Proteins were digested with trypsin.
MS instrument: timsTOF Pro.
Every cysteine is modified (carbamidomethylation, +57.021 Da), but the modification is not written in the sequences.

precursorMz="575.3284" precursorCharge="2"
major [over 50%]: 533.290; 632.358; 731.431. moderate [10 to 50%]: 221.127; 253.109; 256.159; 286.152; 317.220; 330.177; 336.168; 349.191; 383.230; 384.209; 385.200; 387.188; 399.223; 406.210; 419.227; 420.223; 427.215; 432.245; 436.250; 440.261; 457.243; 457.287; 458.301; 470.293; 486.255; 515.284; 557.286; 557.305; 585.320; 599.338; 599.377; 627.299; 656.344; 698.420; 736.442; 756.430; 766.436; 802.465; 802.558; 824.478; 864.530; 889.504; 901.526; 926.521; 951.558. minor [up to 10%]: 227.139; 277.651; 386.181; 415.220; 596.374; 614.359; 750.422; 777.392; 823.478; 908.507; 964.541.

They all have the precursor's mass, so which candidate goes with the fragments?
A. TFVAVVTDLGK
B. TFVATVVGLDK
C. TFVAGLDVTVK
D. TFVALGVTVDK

A, i.e. TFVAVVTDLGK. Matched b and y ions by option: 8 for A, 5 for B, 4 for C and 4 for D.

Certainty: very high, 99%
Fragment annotation:
m/z 221.13: a2
m/z 317.22: y3
m/z 330.18: b3-H2O
m/z 387.19: internal-TDLG
m/z 415.22: y4-NH3
m/z 419.23: b4
m/z 432.25: y4
m/z 515.28: y5-H2O
m/z 533.29: y5
m/z 632.36: y6
m/z 731.43: y7
m/z 802.47: y8
m/z 901.53: y9